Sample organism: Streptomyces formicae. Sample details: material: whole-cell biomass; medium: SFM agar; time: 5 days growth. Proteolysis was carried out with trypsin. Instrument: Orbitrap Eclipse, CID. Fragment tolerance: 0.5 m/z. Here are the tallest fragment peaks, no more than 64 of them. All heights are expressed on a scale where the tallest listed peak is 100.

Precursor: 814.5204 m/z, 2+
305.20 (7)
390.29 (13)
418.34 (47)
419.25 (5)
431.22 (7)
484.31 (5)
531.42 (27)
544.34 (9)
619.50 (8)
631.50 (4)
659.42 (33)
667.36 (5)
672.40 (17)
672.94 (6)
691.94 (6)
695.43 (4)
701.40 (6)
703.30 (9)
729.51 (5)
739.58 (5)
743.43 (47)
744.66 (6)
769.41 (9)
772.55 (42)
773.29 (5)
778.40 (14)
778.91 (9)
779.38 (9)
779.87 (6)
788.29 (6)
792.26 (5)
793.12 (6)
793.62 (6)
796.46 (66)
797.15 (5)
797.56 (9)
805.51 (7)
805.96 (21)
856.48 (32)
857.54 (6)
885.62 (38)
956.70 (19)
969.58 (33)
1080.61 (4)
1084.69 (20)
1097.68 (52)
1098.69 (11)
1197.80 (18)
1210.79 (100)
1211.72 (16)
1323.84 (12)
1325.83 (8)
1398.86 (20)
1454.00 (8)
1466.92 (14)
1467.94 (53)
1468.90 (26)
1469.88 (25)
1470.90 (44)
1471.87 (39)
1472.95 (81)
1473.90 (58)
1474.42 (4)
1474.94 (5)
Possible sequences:
- [TMTpro]-LLQLLAQIQGAR, probability 90%
Mods: a TMTpro tag on the N-terminus | Chemical formula: C67[13C]7H131N19[15N]2O19 | Calculated monoisotopic mass: 1627.0106 Da | Precursor error: +9.6 ppm | Share of listed intensity explained: 49% | Cleavages seen: 10 of 11 | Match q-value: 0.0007 | Protein match: O-methyltransferase (KY5_2405, A0A291Q7E9) | Measured neutral mass: 1627.026 Da
Fragment assignments:
  390.29 a1
  418.34 b1
  419.25 b1 isotope
  431.22 y4
  531.42 b2
  544.34 y5
  631.50 a3
  659.42 b3
  672.40 y6
  743.43 y7
  772.55 b4
  805.51 precursor-H2O++
  856.48 y8
  885.62 b5
  956.70 b6
  969.58 y9
  1080.61 y10-NH3
  1084.69 b7
  1097.68 y10
  1098.69 y10 isotope
  1197.80 b8
  1210.79 y11
  1211.72 y11 isotope
  1325.83 b9
  1454.00 b11